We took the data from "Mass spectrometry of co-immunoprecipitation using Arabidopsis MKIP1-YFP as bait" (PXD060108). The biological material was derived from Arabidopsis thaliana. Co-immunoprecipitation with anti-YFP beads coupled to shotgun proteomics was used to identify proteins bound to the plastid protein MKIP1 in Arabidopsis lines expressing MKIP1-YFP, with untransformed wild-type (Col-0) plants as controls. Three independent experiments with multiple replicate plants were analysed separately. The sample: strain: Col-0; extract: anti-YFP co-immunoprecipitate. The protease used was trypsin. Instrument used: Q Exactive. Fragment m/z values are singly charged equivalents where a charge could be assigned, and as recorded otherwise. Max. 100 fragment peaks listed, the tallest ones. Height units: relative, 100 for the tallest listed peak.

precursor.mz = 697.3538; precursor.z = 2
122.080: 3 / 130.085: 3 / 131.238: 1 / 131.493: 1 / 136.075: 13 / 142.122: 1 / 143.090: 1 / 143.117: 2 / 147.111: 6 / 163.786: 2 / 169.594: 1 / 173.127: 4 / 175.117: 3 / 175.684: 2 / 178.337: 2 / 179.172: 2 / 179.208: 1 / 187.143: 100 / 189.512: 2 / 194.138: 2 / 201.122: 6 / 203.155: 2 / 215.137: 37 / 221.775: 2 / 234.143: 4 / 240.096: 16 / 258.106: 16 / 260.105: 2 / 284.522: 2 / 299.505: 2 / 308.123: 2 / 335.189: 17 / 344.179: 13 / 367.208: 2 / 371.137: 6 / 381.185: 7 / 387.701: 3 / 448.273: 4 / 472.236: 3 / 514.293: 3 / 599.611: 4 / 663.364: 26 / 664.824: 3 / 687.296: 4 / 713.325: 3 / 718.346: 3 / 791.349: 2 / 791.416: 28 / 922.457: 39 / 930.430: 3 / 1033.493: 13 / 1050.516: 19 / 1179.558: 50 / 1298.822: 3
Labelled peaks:
ion	m/z
y1	147.111
y2	234.143
y3	335.189
y4	448.273
y6	663.364
y7	791.416
y8	922.457
y9	1050.516
y10	1179.558
b2	215.137
b3	344.179
b4	472.236
y1-NH3	130.085
y7-NH3 2+	387.701
y9-NH3	1033.493
b6-H2O	713.325
a2	187.143
internal EQ-H2O	240.096
internal EQ	258.106
internal QM	260.105
ID: TIEQMQSQLTSK (prob. 0.99)
Modifications: none | Elemental formula: C57H100N16O22S | Precursor mass error: +0.8 ppm | Backbone bonds with an ion: 9 of 11 | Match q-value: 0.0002 | Observed mass: 1392.693 Da | Order taken from the database: T1-I2, S7-Q8